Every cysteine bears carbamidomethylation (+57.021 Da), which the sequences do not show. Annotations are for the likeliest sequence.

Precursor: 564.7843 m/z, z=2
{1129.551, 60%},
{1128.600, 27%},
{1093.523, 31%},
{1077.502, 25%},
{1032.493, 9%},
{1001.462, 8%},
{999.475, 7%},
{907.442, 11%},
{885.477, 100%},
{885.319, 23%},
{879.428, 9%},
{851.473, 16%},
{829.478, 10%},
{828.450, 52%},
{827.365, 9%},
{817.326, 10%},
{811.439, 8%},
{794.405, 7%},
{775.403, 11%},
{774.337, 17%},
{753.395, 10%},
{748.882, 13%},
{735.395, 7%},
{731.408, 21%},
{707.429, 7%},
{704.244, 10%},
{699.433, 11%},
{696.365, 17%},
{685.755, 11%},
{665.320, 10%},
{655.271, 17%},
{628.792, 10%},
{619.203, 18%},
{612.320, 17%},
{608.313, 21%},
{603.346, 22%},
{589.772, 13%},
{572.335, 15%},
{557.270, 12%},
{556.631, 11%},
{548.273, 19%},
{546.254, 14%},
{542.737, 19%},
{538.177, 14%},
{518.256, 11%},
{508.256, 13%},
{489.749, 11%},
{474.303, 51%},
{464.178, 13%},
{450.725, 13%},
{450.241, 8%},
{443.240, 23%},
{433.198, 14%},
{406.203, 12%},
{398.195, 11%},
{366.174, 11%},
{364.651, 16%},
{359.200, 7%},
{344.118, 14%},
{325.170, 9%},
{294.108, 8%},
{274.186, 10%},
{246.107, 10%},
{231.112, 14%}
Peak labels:
| m/z | ion |
|---|---|
| 274.19 | y2 +VR |
| 474.30 | y4 +SL |
| 603.35 | y5 +E |
| 731.41 | y6 +Q |
| 828.45 | y7 +P |
| 885.48 | y8 +G |
| 443.24 | y8++ |
| 655.27 | b6 |
| 811.44 | y7-NH3 |
Ranking:
- DQGPQESLVR: 0.99
Elemental formula: C46H77N15O18
Precursor mass error: -2.7 ppm
Bonds covered: 6 of 9
From protein: Periplakin (Ppl, Q9R269)
Position in protein: 923-932
Organism: Mus musculus
Order taken from the database: D1-Q2, S7-L8, V9-R10

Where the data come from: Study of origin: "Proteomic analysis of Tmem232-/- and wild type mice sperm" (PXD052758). Sampled organism(s): Mus musculus. Sample conditions: material: sperm from caudal epididymis; time: 8 weeks old; multiplexed genotypes: Tmem232 knockout and wild type. Digestion was done with trypsin. Instrument = timsTOF Pro. The software merged each recognised isotope cluster into one peak at charge 1.